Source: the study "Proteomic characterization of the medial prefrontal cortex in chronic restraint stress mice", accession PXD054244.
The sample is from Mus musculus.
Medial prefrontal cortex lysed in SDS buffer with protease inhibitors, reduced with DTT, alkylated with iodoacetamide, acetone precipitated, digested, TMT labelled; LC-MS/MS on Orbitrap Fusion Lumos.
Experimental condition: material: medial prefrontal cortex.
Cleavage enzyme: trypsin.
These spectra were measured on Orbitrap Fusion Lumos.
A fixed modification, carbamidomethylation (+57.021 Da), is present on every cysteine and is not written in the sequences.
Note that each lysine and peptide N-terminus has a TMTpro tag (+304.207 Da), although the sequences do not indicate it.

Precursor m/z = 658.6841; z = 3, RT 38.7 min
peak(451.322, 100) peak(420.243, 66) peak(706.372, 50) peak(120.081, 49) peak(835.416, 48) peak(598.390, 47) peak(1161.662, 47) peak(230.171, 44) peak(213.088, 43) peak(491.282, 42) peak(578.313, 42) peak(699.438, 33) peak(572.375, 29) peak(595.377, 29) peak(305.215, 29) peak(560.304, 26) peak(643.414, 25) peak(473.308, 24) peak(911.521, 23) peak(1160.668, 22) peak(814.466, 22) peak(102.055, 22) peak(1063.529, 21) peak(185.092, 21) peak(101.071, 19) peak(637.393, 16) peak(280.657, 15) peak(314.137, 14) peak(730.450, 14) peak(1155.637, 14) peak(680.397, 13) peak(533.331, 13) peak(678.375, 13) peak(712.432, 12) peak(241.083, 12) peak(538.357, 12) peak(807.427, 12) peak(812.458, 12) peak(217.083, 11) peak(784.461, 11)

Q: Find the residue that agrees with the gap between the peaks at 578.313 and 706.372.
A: Subtraction gives 128.059, which matches the residue mass of glutamine (Q) (128.059).

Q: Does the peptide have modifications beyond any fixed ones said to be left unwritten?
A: None.

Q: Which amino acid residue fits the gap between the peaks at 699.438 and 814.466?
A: The two peaks differ by 115.028; this matches aspartate (D), residue mass 115.027.

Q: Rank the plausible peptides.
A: DASQELDPDTFK (confidence 99%)

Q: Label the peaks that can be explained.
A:
m/z 101.071: imm(Q)
m/z 102.055: imm(E)
m/z 120.081: imm(F)
m/z 185.092: internal DP-CO
m/z 213.088: internal DP
m/z 217.083: internal DT
m/z 305.215: cleaved tag
m/z 314.137: internal PDT
m/z 420.243: b1
m/z 451.322: y1
m/z 491.282: b2
m/z 560.304: b3-H2O
m/z 578.313: b3
m/z 598.390: y2
m/z 678.375: a4
m/z 699.438: y3
m/z 706.372: b4
m/z 814.466: y4
m/z 835.416: b5
m/z 911.521: y5
m/z 1063.529: b7